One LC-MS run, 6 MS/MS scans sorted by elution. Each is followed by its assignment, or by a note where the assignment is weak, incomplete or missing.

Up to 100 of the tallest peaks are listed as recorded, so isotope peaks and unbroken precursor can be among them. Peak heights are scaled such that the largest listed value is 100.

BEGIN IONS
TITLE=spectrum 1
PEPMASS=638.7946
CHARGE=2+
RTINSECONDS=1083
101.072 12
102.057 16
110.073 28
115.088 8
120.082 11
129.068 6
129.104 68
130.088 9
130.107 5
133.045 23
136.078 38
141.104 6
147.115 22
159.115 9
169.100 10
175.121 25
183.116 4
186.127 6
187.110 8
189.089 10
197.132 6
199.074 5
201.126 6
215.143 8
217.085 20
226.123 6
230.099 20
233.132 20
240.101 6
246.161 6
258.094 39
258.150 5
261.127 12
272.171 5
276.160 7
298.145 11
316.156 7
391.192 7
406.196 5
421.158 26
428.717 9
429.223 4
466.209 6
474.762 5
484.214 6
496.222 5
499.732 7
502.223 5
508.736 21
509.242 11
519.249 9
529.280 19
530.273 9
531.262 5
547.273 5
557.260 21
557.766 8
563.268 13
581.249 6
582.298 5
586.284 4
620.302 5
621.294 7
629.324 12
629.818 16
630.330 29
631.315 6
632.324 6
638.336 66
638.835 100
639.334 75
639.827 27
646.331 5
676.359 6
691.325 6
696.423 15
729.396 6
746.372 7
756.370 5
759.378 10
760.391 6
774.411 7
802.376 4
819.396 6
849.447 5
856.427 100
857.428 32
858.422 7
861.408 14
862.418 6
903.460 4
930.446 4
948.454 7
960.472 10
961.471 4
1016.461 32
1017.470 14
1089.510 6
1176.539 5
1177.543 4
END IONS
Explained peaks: imm. Q 101.072; imm. E 102.057; imm. C(cam) 133.045; imm. Y 136.078; y1 175.121; a2 233.132; b2 261.127; b3 421.158; y7^2 428.717; y7^2 isotope 429.223; y8-H2O^2 499.732; y8^2 508.736; y8^2 isotope 509.242; y4 529.280; y9^2 557.260; y9^2 isotope 557.766; y5 630.330; y6 759.378; y7 856.427; y7 isotope 857.428; y8 1016.461; y8 isotope 1017.470
Possible peptides: {"YPC[Carbamidomethyl]PETPQER": "very high"}

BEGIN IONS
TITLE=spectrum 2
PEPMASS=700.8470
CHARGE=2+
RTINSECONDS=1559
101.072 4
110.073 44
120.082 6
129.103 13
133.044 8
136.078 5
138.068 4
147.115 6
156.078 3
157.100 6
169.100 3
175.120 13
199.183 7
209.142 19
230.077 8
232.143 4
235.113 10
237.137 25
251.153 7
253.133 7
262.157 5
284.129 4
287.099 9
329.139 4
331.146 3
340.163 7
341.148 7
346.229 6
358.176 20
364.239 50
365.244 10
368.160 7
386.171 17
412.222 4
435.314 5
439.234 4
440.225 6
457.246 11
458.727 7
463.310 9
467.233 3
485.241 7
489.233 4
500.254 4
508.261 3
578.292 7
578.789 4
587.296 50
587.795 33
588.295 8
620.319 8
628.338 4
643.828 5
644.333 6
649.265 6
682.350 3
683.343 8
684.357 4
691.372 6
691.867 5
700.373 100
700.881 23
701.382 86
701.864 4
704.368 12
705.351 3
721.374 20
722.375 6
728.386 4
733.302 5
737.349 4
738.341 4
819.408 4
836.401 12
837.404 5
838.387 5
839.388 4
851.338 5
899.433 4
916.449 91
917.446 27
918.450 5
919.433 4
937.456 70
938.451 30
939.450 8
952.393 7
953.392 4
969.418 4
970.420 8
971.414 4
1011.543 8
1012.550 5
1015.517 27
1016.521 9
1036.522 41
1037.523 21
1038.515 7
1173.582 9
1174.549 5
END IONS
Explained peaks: y1 175.120; b3 230.077; y2 232.143; b4 287.099; a5 358.176; b5-H2O 368.160; b5 386.171; y4-NH3 457.246; y8^2 458.727; b6-H2O 467.233; b6 485.241; y9^2 508.261; y12^2 643.828; y12^2 isotope 644.333; y6 704.368; y8 916.449; y8 isotope 917.446; y8 2nd isotope 918.450; y9 1015.517; y9 isotope 1016.521
Possible peptides: {"GGDGVVPDTELEGR": "very high"}

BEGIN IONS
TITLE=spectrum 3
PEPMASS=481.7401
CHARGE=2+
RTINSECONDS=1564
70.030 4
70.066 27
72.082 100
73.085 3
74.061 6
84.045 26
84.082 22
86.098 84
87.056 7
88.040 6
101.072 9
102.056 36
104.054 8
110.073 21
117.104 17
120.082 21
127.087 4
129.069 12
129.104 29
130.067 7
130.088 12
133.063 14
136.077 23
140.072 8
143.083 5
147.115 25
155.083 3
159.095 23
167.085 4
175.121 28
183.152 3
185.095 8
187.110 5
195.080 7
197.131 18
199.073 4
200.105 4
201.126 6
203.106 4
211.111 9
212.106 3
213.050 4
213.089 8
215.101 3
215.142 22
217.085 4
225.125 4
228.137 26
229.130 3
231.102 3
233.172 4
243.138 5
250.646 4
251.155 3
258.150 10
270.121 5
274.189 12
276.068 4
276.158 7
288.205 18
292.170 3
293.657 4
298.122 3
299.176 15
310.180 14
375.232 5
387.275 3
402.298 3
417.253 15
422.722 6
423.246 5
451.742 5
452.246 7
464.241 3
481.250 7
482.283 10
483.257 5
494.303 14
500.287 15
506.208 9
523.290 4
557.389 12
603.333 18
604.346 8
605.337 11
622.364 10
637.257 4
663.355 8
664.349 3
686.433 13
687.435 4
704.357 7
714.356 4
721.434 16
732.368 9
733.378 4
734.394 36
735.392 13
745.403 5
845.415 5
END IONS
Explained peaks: imm. T 74.061; imm. E-H2O 84.045; imm. L/I 86.098; a1 102.056; imm. W 159.095; y1 175.121; a2 203.106; b2-H2O 213.089; b2 231.102; y2 288.205; y4-NH3^2 293.657; y3 417.253; y4 603.333; y5-H2O 714.356; y5 732.368
Possible peptides: {"ETEWELR": "moderate"}

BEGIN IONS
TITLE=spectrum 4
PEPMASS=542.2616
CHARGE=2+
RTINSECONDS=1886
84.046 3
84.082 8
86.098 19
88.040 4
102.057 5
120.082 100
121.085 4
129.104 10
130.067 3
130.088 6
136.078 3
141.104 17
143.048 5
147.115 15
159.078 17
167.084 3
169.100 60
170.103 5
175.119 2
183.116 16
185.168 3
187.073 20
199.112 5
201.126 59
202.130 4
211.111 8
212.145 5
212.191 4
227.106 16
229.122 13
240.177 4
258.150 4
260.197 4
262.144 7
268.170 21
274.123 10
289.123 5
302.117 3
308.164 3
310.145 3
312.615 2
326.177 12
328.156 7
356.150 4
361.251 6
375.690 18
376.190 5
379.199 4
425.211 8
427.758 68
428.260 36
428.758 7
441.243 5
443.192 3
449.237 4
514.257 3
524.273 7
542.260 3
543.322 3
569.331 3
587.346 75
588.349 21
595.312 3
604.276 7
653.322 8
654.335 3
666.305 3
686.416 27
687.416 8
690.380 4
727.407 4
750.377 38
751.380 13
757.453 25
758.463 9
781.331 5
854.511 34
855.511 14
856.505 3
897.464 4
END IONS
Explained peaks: imm. E-H2O 84.046; imm. K-NH3 84.082; a1 88.040; imm. E 102.057; imm. F 120.082; imm. F isotope 121.085; y1-H2O 129.104; y1-NH3 130.088; imm. Y 136.078; y1 147.115; a2 159.078; b2 187.073; y2 262.144; internal PEV-H2O 308.164; internal PEV 326.177; y6^2 375.690; y6^2 isotope 376.190; y3 425.211; y4 524.273; precursor^2 542.260; y5 653.322; y6 750.377; y6 isotope 751.380; y7 897.464
Possible peptides: {"DAFPEVYDK": "very high"}

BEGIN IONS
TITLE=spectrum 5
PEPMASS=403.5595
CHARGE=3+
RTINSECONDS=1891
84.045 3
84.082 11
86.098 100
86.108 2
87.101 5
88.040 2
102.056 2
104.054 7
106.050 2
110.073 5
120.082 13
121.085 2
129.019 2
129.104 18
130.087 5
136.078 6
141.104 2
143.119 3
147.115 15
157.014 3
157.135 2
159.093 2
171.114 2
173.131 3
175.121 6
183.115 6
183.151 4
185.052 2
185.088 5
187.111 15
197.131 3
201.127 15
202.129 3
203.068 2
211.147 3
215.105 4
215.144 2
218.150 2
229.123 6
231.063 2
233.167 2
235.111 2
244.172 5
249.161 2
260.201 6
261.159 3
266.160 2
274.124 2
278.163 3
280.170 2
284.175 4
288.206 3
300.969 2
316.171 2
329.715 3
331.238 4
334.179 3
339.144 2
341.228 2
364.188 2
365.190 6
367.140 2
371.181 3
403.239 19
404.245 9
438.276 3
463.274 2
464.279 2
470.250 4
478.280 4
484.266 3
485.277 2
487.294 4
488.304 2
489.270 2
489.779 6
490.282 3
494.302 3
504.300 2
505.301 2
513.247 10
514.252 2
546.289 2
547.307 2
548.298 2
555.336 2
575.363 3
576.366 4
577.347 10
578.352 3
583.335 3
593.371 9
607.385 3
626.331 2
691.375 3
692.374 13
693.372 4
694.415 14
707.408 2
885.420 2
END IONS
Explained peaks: imm. K-NH3 84.082; imm. L/I 86.098; imm. L/I isotope 87.101; imm. D 88.040; imm. H 110.073; y1-H2O 129.104; y1-NH3 130.087; y1 147.115; a2 183.151; b2 211.147; y2 284.175; internal GGDH 367.140; internal PLC[Carbamidomethyl] 371.181; internal PLC[Carbamidomethyl]V 470.250; b4 484.266; y5 513.247; y5 isotope 514.252; y10^2 548.298; a5 555.336; b5 583.335; y6 626.331
Possible peptides: {"LPLC[Carbamidomethyl]VIGGDHK": "high"}

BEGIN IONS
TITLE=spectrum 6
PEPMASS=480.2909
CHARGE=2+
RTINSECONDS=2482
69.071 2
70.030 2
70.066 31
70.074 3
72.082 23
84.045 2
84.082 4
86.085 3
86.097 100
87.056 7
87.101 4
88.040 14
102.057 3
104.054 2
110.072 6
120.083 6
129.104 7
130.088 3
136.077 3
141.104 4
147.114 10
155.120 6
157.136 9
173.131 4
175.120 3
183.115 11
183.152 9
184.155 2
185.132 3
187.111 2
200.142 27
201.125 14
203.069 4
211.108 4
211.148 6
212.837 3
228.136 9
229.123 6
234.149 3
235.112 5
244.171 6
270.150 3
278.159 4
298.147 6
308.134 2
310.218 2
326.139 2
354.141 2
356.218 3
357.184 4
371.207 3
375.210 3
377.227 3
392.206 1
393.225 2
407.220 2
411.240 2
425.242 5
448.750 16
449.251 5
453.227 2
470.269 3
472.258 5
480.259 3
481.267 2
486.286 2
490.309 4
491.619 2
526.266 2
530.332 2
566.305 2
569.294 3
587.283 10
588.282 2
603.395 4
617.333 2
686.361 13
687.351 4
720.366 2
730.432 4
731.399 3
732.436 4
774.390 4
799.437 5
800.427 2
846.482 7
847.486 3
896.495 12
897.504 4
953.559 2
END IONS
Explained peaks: imm. V 72.082; imm. E-H2O 84.045; imm. K-NH3 84.082; imm. L/I 86.097; imm. N 87.056; imm. L/I isotope 87.101; imm. E 102.057; imm. M 104.054; y1-H2O 129.104; y1-NH3 130.088; y1 147.114; a2 200.142; b2-NH3 211.108; b2 228.136; y2 278.159; internal EIL 356.218; b3 357.184; y3 377.227; b4 470.269; y4 490.309; y5 603.395; y6 732.436; y7 846.482; y7 isotope 847.486
Possible peptides: {"INEILVMK": "high"}

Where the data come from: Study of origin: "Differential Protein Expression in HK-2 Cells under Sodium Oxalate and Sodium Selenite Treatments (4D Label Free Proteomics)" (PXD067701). Organism(s): Homo sapiens. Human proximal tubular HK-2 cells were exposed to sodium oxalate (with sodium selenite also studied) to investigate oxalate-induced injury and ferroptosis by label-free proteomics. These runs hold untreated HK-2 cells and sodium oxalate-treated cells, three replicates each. Conditions of this sample: strain: HK-2; material: cells; treatment: sodium oxalate. Proteolysis: trypsin. Run on Q Exactive, fragmented with HCD.